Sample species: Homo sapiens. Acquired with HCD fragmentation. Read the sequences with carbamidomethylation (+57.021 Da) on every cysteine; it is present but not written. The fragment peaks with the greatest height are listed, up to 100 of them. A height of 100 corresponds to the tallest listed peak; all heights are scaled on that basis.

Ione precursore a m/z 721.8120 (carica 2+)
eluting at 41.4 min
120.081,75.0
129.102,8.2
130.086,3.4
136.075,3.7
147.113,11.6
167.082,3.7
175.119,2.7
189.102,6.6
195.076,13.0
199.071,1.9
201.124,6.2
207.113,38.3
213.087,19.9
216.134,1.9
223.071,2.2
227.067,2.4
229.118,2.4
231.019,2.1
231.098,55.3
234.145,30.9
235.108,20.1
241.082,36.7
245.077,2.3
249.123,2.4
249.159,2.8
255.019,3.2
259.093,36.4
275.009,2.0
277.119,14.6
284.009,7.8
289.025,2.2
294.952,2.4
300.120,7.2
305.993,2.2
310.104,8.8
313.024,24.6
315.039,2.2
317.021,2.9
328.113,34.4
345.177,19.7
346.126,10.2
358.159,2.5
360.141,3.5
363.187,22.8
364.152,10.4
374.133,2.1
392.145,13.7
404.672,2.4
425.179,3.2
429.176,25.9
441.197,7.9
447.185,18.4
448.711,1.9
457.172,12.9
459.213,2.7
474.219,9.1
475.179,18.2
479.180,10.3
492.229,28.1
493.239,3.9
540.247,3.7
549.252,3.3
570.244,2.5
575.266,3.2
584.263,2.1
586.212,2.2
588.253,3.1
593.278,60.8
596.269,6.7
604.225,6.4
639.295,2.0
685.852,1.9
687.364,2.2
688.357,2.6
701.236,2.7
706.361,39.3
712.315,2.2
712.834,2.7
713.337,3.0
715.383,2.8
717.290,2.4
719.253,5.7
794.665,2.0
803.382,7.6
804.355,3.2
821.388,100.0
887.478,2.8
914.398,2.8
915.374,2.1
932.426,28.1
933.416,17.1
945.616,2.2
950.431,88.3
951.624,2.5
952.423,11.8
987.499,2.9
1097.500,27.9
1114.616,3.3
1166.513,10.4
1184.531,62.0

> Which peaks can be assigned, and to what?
{"147.11": "y1", "234.15": "y2", "363.19": "y3", "492.23": "y4", "593.28": "y5", "706.36": "y6", "821.39": "y7", "950.43": "y8", "1097.50": "y9", "549.25": "y9²⁺", "1184.53": "y10", "259.09": "b2", "346.13": "b3", "129.10": "y1-H2O", "130.09": "y1-NH3", "216.13": "y2-H2O", "345.18": "y3-H2O", "474.22": "y4-H2O", "575.27": "y5-H2O", "688.36": "y6-H2O", "803.38": "y7-H2O", "804.36": "y7-NH3", "932.43": "y8-H2O", "540.25": "y9-H2O²⁺", "1166.51": "y10-H2O", "241.08": "b2-H2O", "328.11": "b3-H2O", "475.18": "b4-H2O", "604.23": "b5-H2O", "719.25": "b6-H2O", "231.10": "a2", "201.12": "internal DL-CO", "207.11": "internal SF-CO", "227.07": "internal ED-H2O", "229.12": "internal DL", "235.11": "internal SF", "245.08": "internal ED", "249.12": "internal FE-CO", "277.12": "internal FE", "358.16": "internal EDL", "360.14": "internal TEE", "364.15": "internal ESF", "374.13": "internal FED-H2O", "392.15": "internal FED", "479.18": "internal SFED", "120.08": "F immonium"}

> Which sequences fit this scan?
EESFEDLTEESK [99%]

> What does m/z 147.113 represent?
The ion at m/z 147.113 is y1, corresponding to the last residue (K), charge 1+.

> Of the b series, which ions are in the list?
b2 and b3.

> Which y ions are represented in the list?
y1, y2, y3, y4, y5, y6, y7, y8, y9 and y10.